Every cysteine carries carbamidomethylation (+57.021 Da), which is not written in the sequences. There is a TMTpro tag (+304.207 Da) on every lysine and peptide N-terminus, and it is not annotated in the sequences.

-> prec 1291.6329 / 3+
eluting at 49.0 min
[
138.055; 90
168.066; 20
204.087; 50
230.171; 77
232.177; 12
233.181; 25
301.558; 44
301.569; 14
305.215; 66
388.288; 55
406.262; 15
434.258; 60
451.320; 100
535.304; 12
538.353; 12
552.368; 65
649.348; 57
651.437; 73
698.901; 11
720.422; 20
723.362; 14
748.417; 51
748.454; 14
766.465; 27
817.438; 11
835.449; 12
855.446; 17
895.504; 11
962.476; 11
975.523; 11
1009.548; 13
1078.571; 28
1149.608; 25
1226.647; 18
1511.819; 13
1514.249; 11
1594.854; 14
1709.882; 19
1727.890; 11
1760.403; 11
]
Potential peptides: {"ETNVSKEDT[+79.9663]DQEEKAS[+79.9663]NEDVTK": "99%"}
Theoretical neutral mass: 3871.8760 Da | Precursor error: +0.2 ppm | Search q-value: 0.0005 | Protein match: PC4 and SFRS1-interacting protein (Psip1, Q99JF8) | Protein's organism: Mus musculus | Measured neutral mass: 3871.877 Da | Order not shown by the fragments: K6-E7, T9-S16
Interpreted peaks:
451.32 → y1
651.44 → y3
305.22 → intact tag
552.37 → y2
434.26 → b1
649.35 → b3
748.42 → b4
1078.57 → y7-H3PO4
766.47 → y4
1149.61 → y8-H3PO4
720.42 → a4
1709.88 → b10-H3PO4
855.45 → b10-H3PO4++
406.26 → a1
748.45 → y4-H2O
1594.85 → b9-H3PO4
1511.82 → b8
1009.55 → y6
835.45 → b5
535.30 → b2
1514.25 → y18-H3PO4++
817.44 → b5-H2O
895.50 → y5
698.90 → b7++

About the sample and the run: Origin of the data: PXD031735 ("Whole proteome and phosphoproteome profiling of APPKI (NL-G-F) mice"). The sample comes from Mus musculus. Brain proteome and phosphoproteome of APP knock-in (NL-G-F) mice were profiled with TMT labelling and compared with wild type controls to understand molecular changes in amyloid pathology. Sample details: material: brain. The peptides result from digestion with trypsin. MS/MS on Q Exactive HF, fragmentation by HCD.